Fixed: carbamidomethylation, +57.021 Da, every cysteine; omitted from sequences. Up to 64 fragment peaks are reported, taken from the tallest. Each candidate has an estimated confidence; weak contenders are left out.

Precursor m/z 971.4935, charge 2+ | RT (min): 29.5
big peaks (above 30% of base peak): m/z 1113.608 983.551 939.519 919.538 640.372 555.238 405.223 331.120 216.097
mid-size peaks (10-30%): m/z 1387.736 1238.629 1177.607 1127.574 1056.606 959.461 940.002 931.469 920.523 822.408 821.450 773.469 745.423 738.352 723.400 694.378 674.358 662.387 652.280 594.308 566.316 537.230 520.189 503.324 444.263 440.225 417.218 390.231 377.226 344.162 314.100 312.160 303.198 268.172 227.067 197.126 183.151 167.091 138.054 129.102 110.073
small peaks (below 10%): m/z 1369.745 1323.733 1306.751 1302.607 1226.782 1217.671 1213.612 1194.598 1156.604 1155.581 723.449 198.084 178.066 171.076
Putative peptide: [Gln->pyro-Glu]-QLSQDPIGHPVM[Oxidation]HLSGVK (0.99)
Modifications: cyclisation to pyroglutamate on the N-terminus and oxidation on M12
Chemical formula: C85H136N24O26S
Bonds covered: 10 of 17
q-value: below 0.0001
Species: Oryctolagus cuniculus
Precursor neutral mass: 1940.972 Da
Explained peaks: immonium H at 110.073, y_1-18 at 129.102, a_2 at 197.126, y_3 at 303.198, b_3 at 312.160, int PVM[Oxidation] at 344.162, y_4 at 390.231, int PIGH at 405.223, y_5 at 503.324, b_5-18 at 537.230, b_5 at 555.238, int PVM[Oxidation]HL at 594.308, y_6 at 640.372, y_13^2 at 694.378, b_8 at 822.408, y_9-64 at 919.538, b_9 at 959.461, y_9 at 983.551, y_11-64 at 1113.608, a_11 at 1127.574, b_11 at 1155.581, y_11 at 1177.607, b_12 at 1302.607, y_13-18 at 1369.745, y_13 at 1387.736

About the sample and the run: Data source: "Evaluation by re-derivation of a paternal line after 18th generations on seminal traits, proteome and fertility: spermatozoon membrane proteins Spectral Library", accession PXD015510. Source organism: Oryctolagus cuniculus cuniculus. Recorded for this sample: strain: paternal line R; material: spermatozoa. Protease for the digest: trypsin. Spectrometer: TripleTOF 5600.